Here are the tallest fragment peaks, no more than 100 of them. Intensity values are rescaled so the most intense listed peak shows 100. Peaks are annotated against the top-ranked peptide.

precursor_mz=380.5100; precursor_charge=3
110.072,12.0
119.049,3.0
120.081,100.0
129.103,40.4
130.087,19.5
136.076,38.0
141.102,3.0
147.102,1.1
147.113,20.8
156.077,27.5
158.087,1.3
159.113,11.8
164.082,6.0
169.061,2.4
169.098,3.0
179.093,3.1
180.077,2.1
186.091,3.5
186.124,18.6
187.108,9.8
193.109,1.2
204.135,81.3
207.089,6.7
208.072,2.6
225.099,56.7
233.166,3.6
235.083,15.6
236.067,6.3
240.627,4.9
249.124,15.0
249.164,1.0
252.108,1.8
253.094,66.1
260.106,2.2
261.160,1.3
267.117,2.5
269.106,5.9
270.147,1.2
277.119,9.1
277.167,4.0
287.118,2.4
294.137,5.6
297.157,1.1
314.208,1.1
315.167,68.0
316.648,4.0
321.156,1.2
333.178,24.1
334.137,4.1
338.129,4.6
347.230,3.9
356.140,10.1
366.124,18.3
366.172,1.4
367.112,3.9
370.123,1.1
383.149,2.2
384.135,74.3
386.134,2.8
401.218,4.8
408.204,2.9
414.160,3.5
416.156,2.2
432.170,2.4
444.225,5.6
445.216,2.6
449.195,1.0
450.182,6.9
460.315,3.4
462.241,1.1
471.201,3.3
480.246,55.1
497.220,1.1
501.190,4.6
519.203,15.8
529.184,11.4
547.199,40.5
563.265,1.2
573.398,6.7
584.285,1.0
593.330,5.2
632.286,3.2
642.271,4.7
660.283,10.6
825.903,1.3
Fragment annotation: 110.072 is imm H | 120.081 is imm F | 129.103 is y1-H2O | 130.087 is y1-NH3 | 136.076 is imm Y | 147.113 is y1 | 158.087 is y3-H2O++ | 186.124 is y2-H2O | 187.108 is y2-NH3 | 204.135 is y2 | 225.099 is a2 | 233.166 is LF-CO internal | 235.083 is b2-H2O | 236.067 is b2-NH3 | 240.627 is y4++ | 249.124 is FE-CO internal | 253.094 is b2 | 261.160 is LF internal | 269.106 is HM internal | 277.119 is FE internal | 315.167 is y3-H2O | 333.178 is y3 | 356.140 is a3 | 366.124 is b3-H2O | 367.112 is b3-NH3 | 384.135 is b3 | 432.170 is HMY internal | 444.225 is y7++ | 462.241 is y4-H2O | 480.246 is y4 | 519.203 is a4 | 529.184 is b4-H2O | 547.199 is b4 | 593.330 is y5 | 632.286 is a5 | 642.271 is b5-H2O | 660.283 is b5
Interpretation: N[+0.9840]HMYLFEGK
Assignment confidence: very high
Error: -3.1 ppm
Intensity explained: 84%
Cleavages seen: 7 of 8
Measured neutral mass: 1138.508 Da
Residues the ladder does not order: N1-H2

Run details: This one is from Homo sapiens. Digestion was done with trypsin. The peptide ions were fragmented by HCD.